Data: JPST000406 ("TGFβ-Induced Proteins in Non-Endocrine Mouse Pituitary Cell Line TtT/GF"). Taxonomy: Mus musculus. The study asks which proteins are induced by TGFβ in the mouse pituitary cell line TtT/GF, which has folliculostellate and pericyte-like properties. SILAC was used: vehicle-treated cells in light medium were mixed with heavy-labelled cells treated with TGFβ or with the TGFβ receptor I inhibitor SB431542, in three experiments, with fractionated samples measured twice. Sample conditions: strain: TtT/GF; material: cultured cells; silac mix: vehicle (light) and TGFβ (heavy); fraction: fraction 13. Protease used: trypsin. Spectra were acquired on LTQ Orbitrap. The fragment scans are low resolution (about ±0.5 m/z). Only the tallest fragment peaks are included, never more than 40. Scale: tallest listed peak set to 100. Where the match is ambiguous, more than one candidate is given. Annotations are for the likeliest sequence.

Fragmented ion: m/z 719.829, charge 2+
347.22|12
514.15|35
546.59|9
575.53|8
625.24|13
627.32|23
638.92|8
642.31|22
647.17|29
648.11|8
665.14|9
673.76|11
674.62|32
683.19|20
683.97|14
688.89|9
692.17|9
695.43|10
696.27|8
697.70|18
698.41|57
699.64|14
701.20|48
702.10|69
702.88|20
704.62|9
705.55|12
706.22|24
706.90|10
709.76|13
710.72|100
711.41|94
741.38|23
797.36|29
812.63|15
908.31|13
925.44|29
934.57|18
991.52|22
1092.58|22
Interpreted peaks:
mz,ion
514.15,y4
627.32,y5 +I
698.41,y6 +A
797.36,y7 +V
934.57,y8 +H
991.52,y9 +G
1092.58,y10 +T
347.22,b3 +C(cam)GE
642.31,b6 +TGH
741.38,b7 +V
925.44,b9 +AI
710.72,p-H2O²⁺
Candidate sequences:
#1 C(cam)GETGHVAINC(cam)SK(+6) (99%)
Mods: carbamidomethylation on C1, carbamidomethylation on C11 and a heavy SILAC label on K13 | Elemental formula: C50[13C]6H93N19O21S2 | Monoisotopic mass: 1437.6436 Da | Bonds covered: 7 of 12 | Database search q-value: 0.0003